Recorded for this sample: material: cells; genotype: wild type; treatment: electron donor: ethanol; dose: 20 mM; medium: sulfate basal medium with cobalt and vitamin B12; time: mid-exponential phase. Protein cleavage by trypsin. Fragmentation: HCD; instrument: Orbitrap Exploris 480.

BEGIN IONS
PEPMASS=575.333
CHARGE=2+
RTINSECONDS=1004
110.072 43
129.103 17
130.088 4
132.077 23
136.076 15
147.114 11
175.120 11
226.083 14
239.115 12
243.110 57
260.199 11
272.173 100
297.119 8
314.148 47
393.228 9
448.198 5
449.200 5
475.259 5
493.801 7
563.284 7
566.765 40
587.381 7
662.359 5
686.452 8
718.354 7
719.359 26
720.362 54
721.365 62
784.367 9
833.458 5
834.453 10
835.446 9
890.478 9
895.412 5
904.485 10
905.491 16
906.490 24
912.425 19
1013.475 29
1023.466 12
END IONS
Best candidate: YGDKVVVELK
Assignment confidence: high
Could also be: n/a
Elemental formula: C53H88N12O16; Matched intensity: 13%; Protein: FMN-binding glutamate synthase family protein (C3Y92_08075, A0A4P6HPT4); Protein positions: 211-220; Precursor neutral mass: 1148.651 Da; Order taken from the database: G2-K4, V7-E8
Peak annotations: 129.103 [y1-18], 130.088 [y1-17], 136.076 [immonium Y], 147.114 [y1], 260.199 [y2], 493.801 [y9^2], 563.284 [b5], 587.381 [y5], 662.359 [b6], 686.452 [y6], 890.478 [b8]
Likely interfering peptide: HTQFEDFAR, charge 2, m/z 575.77; its peaks: 175.120 [y1], 239.115 [b2], 393.228 [y3], 784.367 [y6], 912.425 [y7], 1013.475 [y8]